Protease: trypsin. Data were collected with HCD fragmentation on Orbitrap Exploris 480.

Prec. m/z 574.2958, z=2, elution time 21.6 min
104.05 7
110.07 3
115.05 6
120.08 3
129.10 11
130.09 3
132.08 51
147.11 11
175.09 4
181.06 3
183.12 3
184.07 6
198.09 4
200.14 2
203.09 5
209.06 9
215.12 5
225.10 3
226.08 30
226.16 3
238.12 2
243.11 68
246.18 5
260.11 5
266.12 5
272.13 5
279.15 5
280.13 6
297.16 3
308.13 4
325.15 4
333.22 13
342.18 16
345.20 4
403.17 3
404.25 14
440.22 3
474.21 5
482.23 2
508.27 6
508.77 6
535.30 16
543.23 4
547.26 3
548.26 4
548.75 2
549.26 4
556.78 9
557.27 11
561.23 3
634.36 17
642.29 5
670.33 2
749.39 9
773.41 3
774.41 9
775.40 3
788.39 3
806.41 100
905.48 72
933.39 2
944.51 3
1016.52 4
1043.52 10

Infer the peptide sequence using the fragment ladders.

The neutral mass is 1146.577 Da for the 2+ precursor at m/z 574.2958.

The y-ion series, read from the C-terminus, with a start of 19.018 (water plus a proton):
y1 147.11: +128.09 = K
y2 246.18: +99.07 = V
y3 333.22: +87.04 = S
y4 404.25: +71.03 = A
y5 535.30: +131.05 = M
y6 634.36: +99.06 = V
y7 749.39: +115.03 = D
y8 806.41: +57.02 = G
y9 905.48: +99.07 = V
Between the last y ion and the whole peptide (MH+): 242.10 = perhaps N + Q (order unknown)

b ions read from the N-terminal end; the starting point is a proton (1.007):
b2 243.11: +242.10 = perhaps N + Q (order unknown)
b3 342.18: +99.07 = V

Combined: [242.10]VGDVMASVK. These steps give only the mass of each gap.

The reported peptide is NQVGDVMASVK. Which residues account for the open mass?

242.10 Da is NQ, whose residues add up to 242.102.
The peptide's calculated mass is 1146.570 Da.

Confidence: 99%
Peak identities: 806.41: y8 | 905.48: y9 | 243.11: b2 | 226.08: b2-NH3 | 634.36: y6 | 342.18: b3 | 535.30: y5 | 404.25: y4 | 333.22: y3 | 129.10: y1-H2O | 147.11: y1 | 749.39: y7 | 104.05: imm M | 508.77: y10-H2O++ 13C | 508.27: y10-H2O++ | 203.09: int MA | 246.18: y2 | 215.12: a2 | 272.13: int VGD | 175.09: int MA-CO | 325.15: b3-NH3 | 130.09: y1-NH3 | 225.10: b2-H2O | 403.17: int GDVM